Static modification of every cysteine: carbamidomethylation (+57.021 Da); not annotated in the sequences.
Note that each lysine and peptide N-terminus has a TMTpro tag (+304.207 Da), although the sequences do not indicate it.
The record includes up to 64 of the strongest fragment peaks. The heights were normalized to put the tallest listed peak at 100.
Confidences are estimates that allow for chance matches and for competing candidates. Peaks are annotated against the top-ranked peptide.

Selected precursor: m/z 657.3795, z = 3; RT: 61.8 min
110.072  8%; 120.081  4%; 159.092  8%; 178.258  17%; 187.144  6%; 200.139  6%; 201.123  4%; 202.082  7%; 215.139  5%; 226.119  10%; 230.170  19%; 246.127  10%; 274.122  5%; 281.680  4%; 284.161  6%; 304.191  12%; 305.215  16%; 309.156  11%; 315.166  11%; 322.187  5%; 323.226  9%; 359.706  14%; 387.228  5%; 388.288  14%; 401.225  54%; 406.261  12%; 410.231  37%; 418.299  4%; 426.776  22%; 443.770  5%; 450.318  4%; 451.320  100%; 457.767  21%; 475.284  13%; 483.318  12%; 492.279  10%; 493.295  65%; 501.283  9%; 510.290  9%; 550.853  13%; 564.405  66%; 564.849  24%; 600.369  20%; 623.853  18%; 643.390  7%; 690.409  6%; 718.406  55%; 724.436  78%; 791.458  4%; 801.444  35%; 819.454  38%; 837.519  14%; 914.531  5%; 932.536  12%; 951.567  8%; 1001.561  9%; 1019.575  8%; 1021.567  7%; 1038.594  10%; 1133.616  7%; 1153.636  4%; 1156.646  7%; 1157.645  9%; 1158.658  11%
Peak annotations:
* 451.320 = y(1)+
* 724.436 = y(3)+
* 564.405 = y(2)+
* 493.295 = b(2)+
* 718.406 = b(4)+
* 819.454 = b(5)+
* 801.444 = b(5)-H2O+
* 305.215 = cleaved tag
* 837.519 = y(4)+
* 475.284 = b(2)-H2O+
* 932.536 = b(6)+
* 406.261 = b(1)+
* 315.166 = int LSN
* 246.127 = int LC-CO
* 1038.594 = y(6)+
* 226.119 = int PQ
* 1001.561 = b(7)-H2O+
* 951.567 = y(5)+
* 1019.575 = b(7)+
* 1133.616 = b(8)+
* 202.082 = int SN
* 1021.567 = y(6)-NH3+
* 187.144 = int TL-CO
* 690.409 = a(4)+
* 914.531 = b(6)-H2O+
* 274.122 = int LC
* 215.139 = int TL
* 201.123 = int LS
* 791.458 = a(5)+
Best hit: TSPQTLSNLCLK (confidence 0.99)
Modifications: only the fixed ones
Error: +0.2 ppm
Bonds covered: 10 of 11
Order not fixed by the main ion series: P3-Q4

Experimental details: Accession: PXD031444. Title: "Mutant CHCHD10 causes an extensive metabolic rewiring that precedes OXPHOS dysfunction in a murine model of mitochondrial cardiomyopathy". organism=Mus musculus. Conditions of this sample: material: heart. Protein cleavage by trypsin. The instrument in this experiment was Orbitrap Fusion Lumos; ions were fragmented by HCD.